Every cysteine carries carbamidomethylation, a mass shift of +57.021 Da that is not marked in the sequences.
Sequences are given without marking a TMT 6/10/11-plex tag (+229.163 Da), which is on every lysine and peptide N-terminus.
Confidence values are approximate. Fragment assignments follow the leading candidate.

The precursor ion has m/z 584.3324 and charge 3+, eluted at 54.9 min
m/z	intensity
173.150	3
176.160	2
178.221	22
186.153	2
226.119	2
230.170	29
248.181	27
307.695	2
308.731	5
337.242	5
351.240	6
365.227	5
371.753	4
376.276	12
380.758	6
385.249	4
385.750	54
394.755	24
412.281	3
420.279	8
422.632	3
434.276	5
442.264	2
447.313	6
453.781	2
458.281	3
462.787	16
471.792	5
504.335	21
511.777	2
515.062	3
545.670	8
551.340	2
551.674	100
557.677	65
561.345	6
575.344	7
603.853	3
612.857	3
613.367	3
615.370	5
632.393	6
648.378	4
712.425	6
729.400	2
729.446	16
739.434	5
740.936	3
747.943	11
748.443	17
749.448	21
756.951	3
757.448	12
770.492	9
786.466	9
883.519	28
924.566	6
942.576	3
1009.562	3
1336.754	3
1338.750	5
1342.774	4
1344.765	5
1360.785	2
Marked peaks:
p-H3PO4+++ 551.674
b4-H3PO4++ 385.750
intact tag 230.170
y7+ 883.519
y3+ 504.335
y5+ 729.446
b6-H3PO4++ 462.787
y1+ 376.276
y6+ 786.466
b4-H3PO4+ 770.492
b8-H3PO4++ 575.344
y5-NH3+ 712.425
b3++ 351.240
b6-H3PO4+ 924.566
y2+ 447.313
y4+ 632.393
y5++ 365.227
y4-NH3+ 615.370
b5-H3PO4++ 434.276
b9-H3PO4++ 603.853
y9-H3PO4+ 1009.562
b6++ 511.777
y7++ 442.264
internal-PQ 226.119
Possible peptides: {"GKGS[Phospho]PGPQGAK": 0.99}
Modified residues: phosphorylation on S4; Molecular formula: C65[13C]12H131N17[15N]3O23P; Precursor error: +0.4 ppm; Explained intensity: 53%; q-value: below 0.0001; Residues whose order the peaks leave open: G1-G3

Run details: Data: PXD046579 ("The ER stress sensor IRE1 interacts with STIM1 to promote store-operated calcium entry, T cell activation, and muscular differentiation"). This one is from Mus musculus. Experimental condition: strain: mouse embryonic fibroblasts; material: cells; medium: 25 mM glucose medium; extract: Fe-NTA phosphopeptide enrichment; mixed genotypes: IRE1 knockout and IRE1 knockout with IRE1-HA re-expression. Cleavage enzyme: trypsin. The peptide ions were fragmented by HCD; the mass spectrometer was Orbitrap Fusion Lumos.